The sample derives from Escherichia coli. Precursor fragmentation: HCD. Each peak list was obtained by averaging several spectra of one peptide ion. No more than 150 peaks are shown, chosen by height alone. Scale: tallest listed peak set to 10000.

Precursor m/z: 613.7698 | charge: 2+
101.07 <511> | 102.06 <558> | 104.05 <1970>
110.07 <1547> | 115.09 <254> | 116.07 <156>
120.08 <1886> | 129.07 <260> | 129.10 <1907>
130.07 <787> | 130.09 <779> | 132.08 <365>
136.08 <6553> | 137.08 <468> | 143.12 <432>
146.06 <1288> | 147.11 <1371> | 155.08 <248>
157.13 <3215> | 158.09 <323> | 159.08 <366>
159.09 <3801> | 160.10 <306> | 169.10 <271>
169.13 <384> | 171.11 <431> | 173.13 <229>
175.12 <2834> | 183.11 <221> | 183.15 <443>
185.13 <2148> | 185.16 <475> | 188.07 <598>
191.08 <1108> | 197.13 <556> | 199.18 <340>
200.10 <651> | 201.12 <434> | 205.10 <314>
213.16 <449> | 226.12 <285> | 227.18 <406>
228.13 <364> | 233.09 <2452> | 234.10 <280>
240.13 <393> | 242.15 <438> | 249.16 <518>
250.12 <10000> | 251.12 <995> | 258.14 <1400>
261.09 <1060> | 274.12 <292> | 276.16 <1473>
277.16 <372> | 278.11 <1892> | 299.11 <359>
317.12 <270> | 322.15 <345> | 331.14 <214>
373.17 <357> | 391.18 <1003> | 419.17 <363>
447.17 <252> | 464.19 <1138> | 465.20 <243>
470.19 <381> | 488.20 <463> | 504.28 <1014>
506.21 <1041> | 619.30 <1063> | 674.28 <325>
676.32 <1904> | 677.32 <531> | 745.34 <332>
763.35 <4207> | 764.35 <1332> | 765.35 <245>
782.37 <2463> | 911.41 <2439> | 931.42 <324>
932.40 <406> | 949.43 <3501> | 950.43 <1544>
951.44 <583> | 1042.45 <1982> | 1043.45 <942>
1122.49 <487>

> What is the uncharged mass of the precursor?
The neutral mass is 1225.525 Da, from (m/z − 1.00728) × 2.

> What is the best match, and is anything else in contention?
1) NYWSGLDDEK [confident, 99%]

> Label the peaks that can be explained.
imm(E) at 102.06 | y1-H2O at 129.10 | y1-NH3 at 130.09 | imm(Y) at 136.08 | imm(Y) M+1 at 137.08 | int. GL-CO at 143.12 | y1 at 147.11 | imm(W) at 159.09 | imm(W) M+1 at 160.10 | int. GL at 171.11 | a2 at 250.12 | a2 M+1 at 251.12 | y2-H2O at 258.14 | b2-NH3 at 261.09 | int. WS at 274.12 | y2 at 276.16 | y2 M+1 at 277.16 | b2 at 278.11 | int. WSG at 331.14 | y3-H2O at 373.17 | y3 at 391.18 | b3-NH3 at 447.17 | b3 at 464.19 | b3 M+1 at 465.20 | y4-H2O at 488.20 | y4 at 506.21 | y5 at 619.30 | y6 at 676.32 | y6 M+1 at 677.32 | y7-H2O at 745.34 | y7 at 763.35 | y7 M+1 at 764.35 | y7 M+2 at 765.35 | y8-H2O at 931.42 | y8-NH3 at 932.40 | y8 at 949.43 | y8 M+1 at 950.43 | y8 M+2 at 951.44